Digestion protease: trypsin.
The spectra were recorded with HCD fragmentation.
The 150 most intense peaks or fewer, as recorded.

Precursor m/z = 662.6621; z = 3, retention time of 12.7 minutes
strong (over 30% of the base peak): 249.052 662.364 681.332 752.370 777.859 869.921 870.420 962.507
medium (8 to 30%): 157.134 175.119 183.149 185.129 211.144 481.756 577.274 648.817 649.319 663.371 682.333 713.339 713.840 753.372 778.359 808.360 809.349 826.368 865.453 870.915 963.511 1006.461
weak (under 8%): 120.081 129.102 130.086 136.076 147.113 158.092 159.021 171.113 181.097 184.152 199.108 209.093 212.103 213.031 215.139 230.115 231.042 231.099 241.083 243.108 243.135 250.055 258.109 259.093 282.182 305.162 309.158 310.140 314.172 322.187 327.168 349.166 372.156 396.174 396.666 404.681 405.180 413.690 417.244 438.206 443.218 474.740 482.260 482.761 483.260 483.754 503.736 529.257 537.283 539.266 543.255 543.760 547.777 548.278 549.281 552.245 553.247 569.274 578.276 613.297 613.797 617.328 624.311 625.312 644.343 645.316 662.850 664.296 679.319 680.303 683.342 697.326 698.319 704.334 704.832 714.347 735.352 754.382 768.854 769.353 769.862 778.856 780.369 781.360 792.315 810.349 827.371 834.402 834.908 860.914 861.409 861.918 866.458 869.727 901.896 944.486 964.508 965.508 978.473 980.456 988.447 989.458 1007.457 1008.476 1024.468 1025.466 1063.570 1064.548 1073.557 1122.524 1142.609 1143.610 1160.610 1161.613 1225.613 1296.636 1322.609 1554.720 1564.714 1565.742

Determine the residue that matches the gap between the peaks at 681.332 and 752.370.
With a residue mass of 71.037, alanine (A) matches the gap of 71.038.

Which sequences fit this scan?
QPTQNQEPTPLAGSSQFR
P(correct): 0.99
Also possible: none close

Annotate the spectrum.
y7 752.370; y6 681.332; y9 962.507; y1 175.119; y9^2 481.756; y8 865.453; y7 isotope 753.372; y9 isotope 963.511; b7 826.368; b7-NH3 809.349; y6 isotope 682.333; b7-H2O 808.360; b9-H2O 1006.461; b9 1024.468; y9^2 isotope 482.260; b6-NH3 680.303; y11 1160.610; b5-NH3 552.245; b9-H2O isotope 1007.457; y8 isotope 866.458; y5 624.311; b7 isotope 827.371; b7-NH3 isotope 810.349; b2-NH3 209.093; b6 697.326; int PLA 282.182; y4 537.283; b6-H2O 679.319; b9 isotope 1025.466; y9 2nd isotope 964.508; b5 569.274; y11 isotope 1161.613; y7 2nd isotope 754.382; y2 322.187; b5-NH3 isotope 553.247; y6 2nd isotope 683.342; y9^2 2nd isotope 482.761; y5 isotope 625.312; b3-H2O 309.158; b3-NH3 310.140; y2-NH3 305.162; F immonium 120.081; y9-H2O 944.486; b3 327.168; y1-NH3 158.092; y9 3rd isotope 965.508

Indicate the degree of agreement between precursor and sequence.
Referenced to the computed m/z of 662.6607, the error is +2.1 ppm.

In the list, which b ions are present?
b3, b5, b6, b7 and b9.

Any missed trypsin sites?
Missed sites: 0.